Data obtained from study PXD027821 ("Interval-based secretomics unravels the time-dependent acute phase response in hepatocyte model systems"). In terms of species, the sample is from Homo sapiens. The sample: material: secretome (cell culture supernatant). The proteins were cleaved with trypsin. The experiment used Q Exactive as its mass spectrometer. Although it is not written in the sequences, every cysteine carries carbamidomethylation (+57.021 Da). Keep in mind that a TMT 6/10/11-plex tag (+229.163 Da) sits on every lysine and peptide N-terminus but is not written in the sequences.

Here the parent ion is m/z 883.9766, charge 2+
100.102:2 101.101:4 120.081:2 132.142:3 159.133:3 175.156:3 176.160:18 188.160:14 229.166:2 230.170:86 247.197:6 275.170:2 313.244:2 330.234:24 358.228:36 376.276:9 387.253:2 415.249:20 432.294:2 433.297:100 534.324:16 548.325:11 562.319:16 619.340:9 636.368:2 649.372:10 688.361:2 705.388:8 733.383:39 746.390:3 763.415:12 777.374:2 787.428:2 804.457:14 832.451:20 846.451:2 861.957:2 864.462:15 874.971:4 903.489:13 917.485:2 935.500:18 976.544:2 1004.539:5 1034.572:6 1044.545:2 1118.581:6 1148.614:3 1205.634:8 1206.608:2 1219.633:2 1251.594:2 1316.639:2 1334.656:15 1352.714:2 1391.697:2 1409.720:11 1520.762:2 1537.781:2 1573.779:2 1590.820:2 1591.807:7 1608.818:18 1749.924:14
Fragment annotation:
ion	m/z
y_1	376.276
y_2	433.297
y_3	548.325
y_4	649.372
y_5	763.415
y_6	864.462
y_7	935.500
y_8	1034.572
y_9	1148.614
y_10	1205.634
y_12	1409.720
b_1	358.228
b_2	415.249
b_3	562.319
b_4	619.340
b_5	733.383
b_6	832.451
b_7	903.489
b_8	1004.539
b_9	1118.581
b_10	1219.633
b_11	1334.656
y_5-NH3	746.390
y_6-H2O	846.451
y_7-H2O	917.485
b_11-H2O	1316.639
a_1	330.234
a_2	387.253
a_3	534.324
a_5	705.388
a_6	804.457
a_8	976.544
parent-H2O++	874.971
Imm-F	120.081
whole tag	230.170
Assignment: QGFGNVATNTDGK
Estimated confidence: 99%
Modifications: only the fixed ones | Monoisotopic mass: 1765.9365 Da | Precursor error: +1.2 ppm | Share of listed intensity explained: 81% | Bonds covered: 12 of 12 | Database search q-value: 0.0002 | Species: Homo sapiens | Stretches of unproven order: none